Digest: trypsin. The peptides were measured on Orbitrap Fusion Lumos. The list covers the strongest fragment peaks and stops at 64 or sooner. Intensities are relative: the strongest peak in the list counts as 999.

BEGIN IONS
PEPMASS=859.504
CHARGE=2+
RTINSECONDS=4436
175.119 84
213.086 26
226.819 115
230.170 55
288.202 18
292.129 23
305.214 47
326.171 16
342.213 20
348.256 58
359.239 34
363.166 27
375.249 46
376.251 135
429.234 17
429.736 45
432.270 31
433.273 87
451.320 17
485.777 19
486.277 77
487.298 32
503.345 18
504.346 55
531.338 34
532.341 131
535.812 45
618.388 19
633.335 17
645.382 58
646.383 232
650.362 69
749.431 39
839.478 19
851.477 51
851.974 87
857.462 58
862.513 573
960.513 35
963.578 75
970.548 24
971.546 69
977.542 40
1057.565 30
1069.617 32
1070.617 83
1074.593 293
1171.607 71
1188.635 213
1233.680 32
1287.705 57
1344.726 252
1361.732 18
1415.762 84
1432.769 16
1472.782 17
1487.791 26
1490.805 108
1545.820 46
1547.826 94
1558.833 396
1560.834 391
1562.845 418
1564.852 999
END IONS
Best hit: TGAELLAVPGIASSK[TMTpro] (confidence 0.30) / anything else (confidence 0.70)
Interpreted peaks: 305.214 tag ion, 451.320 y_1, 963.578 y_7